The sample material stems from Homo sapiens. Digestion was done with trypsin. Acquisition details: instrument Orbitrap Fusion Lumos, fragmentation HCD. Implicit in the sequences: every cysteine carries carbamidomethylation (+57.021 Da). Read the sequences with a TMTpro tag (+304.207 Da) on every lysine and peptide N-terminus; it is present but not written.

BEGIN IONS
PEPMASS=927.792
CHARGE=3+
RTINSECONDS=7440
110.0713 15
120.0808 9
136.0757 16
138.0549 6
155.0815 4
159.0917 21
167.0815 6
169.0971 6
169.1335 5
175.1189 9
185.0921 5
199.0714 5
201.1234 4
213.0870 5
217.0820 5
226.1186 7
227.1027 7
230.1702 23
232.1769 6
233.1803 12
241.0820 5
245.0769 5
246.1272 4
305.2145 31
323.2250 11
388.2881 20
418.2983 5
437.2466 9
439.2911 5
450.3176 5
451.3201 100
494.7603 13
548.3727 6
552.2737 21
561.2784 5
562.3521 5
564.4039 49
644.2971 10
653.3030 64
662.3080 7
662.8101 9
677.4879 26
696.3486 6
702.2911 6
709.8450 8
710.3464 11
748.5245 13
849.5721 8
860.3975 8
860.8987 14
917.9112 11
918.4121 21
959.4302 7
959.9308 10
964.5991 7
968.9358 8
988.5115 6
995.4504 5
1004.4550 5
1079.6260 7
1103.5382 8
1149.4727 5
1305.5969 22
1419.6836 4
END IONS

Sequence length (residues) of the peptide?
It contains 19 residues.

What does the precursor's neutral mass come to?
That works out to 2780.354 Da: (m/z − 1.00728) × 3.

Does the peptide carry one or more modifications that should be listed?
Yes. To report: phosphorylation on S6.

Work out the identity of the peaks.
451.32: y1
564.40: y2
677.49: y3
748.52: y4
849.57: y5
964.60: y6
1079.63: y7
702.29: b10(2+)
437.25: b6-H3PO4(2+)
988.51: b7-H3PO4
494.76: b7-H3PO4(2+)
1103.54: b8-H3PO4
552.27: b8-H3PO4(2+)
1305.60: b10-H3PO4
653.30: b10-H3PO4(2+)
709.85: b11-H3PO4(2+)
860.40: b13-H3PO4(2+)
917.91: b14-H3PO4(2+)
199.07: internal DT-H2O
217.08: internal DT
159.09: imm. W
305.21: tag ion
710.35: b11-H3PO4(2+) 13C
860.90: b13-H3PO4(2+) 13C
918.41: b14-H3PO4(2+) 13C

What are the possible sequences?
RGTGQS(ph)DDSDIWDDTALIK, 85%; or RGT(ph)GQSDDSDIWDDTALIK, 15%
Localization is not certain.

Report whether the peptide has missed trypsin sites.
The number of missed sites is 1: after R1.